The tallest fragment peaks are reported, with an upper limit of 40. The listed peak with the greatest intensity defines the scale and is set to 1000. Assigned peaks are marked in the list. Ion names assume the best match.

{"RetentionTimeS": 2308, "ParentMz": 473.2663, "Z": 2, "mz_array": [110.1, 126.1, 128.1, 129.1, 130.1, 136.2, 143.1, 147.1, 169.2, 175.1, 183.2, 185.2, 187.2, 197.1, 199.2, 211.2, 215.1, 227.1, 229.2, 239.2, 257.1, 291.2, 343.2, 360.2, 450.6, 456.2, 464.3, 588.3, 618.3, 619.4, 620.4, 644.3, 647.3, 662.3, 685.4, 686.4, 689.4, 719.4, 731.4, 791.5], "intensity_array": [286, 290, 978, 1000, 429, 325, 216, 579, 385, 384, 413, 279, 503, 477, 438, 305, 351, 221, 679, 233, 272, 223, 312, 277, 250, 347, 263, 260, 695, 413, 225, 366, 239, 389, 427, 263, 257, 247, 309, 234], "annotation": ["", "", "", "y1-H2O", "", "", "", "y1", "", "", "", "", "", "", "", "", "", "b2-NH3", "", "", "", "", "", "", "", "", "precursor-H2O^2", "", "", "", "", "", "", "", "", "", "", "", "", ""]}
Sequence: ENISELLK, tentative, 50% / DVIIVDSGK, doubtful, 20% / none of these, doubtful, 30%
More than one sequence is compatible with the scan.
Observed mass: 944.518 Da

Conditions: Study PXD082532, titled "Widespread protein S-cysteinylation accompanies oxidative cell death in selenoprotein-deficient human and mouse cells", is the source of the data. The study's record names Homo sapiens and Mus musculus. The study asks whether disrupting selenocysteine metabolism upstream of GPX4 drives oxidative cell death, measuring protein S-cysteinylation. PSTK-knockout human HT-1080 cells and Txnrd1-knockout mouse Pfa1 cells were treated with or without buthionine sulfoximine to deplete glutathione, in the presence of liproxstatin-1, and cysteinylated, NEM-capped and unmodified cysteines were quantified in the same run. The sample: extract: in-gel tryptic digest. Protease used: trypsin. MS/MS on Orbitrap Fusion Lumos, fragmentation by HCD. Fragment tolerance: 0.5 m/z.